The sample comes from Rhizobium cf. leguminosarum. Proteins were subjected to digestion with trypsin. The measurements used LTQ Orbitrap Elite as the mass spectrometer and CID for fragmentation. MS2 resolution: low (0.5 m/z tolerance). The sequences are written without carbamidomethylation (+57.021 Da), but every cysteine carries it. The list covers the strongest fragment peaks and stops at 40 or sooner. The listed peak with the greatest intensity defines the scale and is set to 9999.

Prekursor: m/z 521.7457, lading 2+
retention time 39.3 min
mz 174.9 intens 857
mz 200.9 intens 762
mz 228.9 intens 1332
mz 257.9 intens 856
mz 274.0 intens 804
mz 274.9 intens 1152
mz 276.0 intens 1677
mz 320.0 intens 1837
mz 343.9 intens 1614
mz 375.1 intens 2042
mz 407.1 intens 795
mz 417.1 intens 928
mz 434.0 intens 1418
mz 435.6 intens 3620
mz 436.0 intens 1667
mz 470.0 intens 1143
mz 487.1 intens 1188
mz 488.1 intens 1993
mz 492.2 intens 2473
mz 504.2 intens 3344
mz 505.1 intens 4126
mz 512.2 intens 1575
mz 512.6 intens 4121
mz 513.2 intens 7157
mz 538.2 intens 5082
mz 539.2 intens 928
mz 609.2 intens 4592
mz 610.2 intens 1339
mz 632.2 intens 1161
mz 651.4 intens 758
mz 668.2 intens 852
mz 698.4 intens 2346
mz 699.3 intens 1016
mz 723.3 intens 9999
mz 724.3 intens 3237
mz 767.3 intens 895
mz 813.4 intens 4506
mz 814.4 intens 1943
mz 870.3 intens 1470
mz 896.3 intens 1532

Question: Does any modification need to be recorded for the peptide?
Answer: None.

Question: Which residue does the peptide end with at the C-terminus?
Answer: K, that is, lysine.

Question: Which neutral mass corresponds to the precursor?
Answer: It comes to 1041.477 Da, via (m/z − 1.00728) × 2.

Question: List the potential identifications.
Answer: DGFNAYVEK (confidence 99%)

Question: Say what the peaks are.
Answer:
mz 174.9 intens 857 none
mz 200.9 intens 762 none
mz 228.9 intens 1332 none
mz 257.9 intens 856 none
mz 274.0 intens 804 none
mz 274.9 intens 1152 none
mz 276.0 intens 1677 y2+
mz 320.0 intens 1837 b3+
mz 343.9 intens 1614 none
mz 375.1 intens 2042 y3+
mz 407.1 intens 795 none
mz 417.1 intens 928 none
mz 434.0 intens 1418 b4+
mz 435.6 intens 3620 y7++
mz 436.0 intens 1667 none
mz 470.0 intens 1143 none
mz 487.1 intens 1188 b5-H2O+
mz 488.1 intens 1993 b5-NH3+
mz 492.2 intens 2473 none
mz 504.2 intens 3344 none
mz 505.1 intens 4126 b5+
mz 512.2 intens 1575 none
mz 512.6 intens 4121 p-H2O++
mz 513.2 intens 7157 none
mz 538.2 intens 5082 y4+
mz 539.2 intens 928 y4+ isotope
mz 609.2 intens 4592 y5+
mz 610.2 intens 1339 y5+ isotope
mz 632.2 intens 1161 none
mz 651.4 intens 758 none
mz 668.2 intens 852 b6+
mz 698.4 intens 2346 none
mz 699.3 intens 1016 none
mz 723.3 intens 9999 y6+
mz 724.3 intens 3237 y6+ isotope
mz 767.3 intens 895 b7+
mz 813.4 intens 4506 none
mz 814.4 intens 1943 none
mz 870.3 intens 1470 y7+
mz 896.3 intens 1532 b8+

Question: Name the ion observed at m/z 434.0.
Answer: mz=434.0; ion=b4+; description=the first 4 residues (DGFN), charge 1+

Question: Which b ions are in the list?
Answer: b3, b4, b5, b6, b7 and b8.

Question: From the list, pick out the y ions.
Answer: y2, y3, y4, y5, y6 and y7.